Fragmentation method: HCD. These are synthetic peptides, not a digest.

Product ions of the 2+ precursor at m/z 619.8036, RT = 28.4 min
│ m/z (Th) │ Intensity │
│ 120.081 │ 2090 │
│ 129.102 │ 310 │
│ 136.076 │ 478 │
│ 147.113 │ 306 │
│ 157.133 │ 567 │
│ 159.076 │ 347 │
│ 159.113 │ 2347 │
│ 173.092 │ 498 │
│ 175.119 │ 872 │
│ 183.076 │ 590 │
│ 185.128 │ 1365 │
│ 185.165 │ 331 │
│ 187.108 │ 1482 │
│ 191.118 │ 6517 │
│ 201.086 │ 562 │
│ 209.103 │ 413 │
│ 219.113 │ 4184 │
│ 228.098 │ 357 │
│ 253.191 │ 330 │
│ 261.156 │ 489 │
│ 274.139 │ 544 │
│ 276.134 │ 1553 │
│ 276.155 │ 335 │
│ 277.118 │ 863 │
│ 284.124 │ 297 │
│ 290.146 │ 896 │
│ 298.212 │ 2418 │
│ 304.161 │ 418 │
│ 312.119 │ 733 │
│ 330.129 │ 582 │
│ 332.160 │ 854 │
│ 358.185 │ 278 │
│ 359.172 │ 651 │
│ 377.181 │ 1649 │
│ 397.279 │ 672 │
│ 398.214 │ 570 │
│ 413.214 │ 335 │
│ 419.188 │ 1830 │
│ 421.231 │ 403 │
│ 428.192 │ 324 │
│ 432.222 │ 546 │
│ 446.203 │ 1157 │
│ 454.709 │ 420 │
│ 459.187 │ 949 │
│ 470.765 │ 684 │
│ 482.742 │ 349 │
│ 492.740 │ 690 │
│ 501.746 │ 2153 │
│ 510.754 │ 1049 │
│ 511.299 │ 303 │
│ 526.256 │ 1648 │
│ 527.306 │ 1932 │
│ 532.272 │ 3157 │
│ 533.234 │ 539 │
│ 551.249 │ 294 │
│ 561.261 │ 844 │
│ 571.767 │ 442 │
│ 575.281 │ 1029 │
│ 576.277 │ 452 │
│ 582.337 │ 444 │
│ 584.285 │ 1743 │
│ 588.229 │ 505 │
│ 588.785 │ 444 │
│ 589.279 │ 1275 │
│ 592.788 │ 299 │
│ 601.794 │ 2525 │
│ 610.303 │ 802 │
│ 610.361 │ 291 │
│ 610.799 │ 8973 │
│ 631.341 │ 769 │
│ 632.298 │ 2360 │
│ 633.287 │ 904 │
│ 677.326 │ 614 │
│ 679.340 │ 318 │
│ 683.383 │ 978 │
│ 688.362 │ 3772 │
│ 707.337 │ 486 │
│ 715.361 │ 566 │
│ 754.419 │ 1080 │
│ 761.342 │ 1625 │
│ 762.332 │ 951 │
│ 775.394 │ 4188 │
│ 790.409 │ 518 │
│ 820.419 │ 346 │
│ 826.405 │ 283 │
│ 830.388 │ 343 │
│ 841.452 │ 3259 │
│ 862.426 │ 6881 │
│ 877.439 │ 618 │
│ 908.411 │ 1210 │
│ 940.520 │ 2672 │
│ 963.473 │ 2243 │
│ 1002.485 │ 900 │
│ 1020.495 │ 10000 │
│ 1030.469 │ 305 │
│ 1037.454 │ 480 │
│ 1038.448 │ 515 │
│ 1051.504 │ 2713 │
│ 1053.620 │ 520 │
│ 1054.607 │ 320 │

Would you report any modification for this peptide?
No modification to report.

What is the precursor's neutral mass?
That works out to 1237.593 Da: (m/z − 1.00728) × 2.

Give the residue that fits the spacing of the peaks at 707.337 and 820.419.
Here the gap is 113.082, a match for leucine or isoleucine (L/I) with its residue mass of 113.084.

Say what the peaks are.
175.119: y(1)+
290.146: y(2)+
419.188: y(3)+
532.272: y(4)+
631.341: y(5)+
688.362: y(6)+
775.394: y(7)+
862.426: y(8)+
963.473: y(9)+
1020.495: y(10)+
510.754: y(10)++
584.285: y(11)++
219.113: b(2)+
276.134: b(3)+
377.181: b(4)+
551.249: b(6)+
707.337: b(8)+
820.419: b(9)+
1002.485: y(10)-H2O+
501.746: y(10)-H2O++
575.281: y(11)-H2O++
359.172: b(4)-H2O+
446.203: b(5)-H2O+
533.234: b(6)-H2O+
191.118: a(2)+
679.340: a(8)+
610.799: precursor-H2O++
159.076: int(GT)
120.081: imm. F

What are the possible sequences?
AFGTSSGVIEDR (confidence 0.99)

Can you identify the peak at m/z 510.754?
The identity of the m/z 510.754 peak is y(10)++: the last 10 residues (GTSSGVIEDR), charge 2+.

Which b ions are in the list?
b2, b3, b4, b6, b8 and b9.

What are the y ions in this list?
y1, y2, y3, y4, y5, y6, y7, y8, y9, y10 and y11.

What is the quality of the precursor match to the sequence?
The expected m/z is 619.8042, making the error -1.0 ppm.